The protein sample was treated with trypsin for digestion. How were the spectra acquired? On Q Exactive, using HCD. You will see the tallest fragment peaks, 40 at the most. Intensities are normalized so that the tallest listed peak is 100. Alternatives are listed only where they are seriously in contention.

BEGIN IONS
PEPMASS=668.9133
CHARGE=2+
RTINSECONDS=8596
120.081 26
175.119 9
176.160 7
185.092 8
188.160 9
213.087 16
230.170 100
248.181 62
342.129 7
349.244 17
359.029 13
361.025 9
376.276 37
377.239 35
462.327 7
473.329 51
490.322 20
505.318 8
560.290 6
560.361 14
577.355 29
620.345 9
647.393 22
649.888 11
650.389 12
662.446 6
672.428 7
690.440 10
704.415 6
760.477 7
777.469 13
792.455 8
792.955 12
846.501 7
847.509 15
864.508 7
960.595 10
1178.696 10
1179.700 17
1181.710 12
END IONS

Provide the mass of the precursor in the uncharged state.
From (m/z − 1.00728) × 2 we get 1335.812 Da.

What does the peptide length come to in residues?
A total of 8 residues.

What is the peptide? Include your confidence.
(+229.16)-FLSISSPK(+229.16)
Probability: 99%

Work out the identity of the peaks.
F immonium 120.081; int. SP 185.092; cleaved tag 230.170; a1 349.244; y1 376.276; b1 377.239; a2 462.327; y2 473.329; b2 490.322; y3 560.361; b3 577.355; y4 647.393; a4 662.446; b4-H2O 672.428; b4 690.440; y5 760.477; b5 777.469; y6 847.509; b6 864.508; y7 960.595

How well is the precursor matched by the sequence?
The calculated m/z comes out at 668.9157, for an error of -3.5 ppm.

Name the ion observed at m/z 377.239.
The ion observed at m/z 377.239 is b1. It represents the first residue (F), charge 1+.

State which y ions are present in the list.
y1, y2, y3, y4, y5, y6 and y7.

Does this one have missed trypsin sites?
None.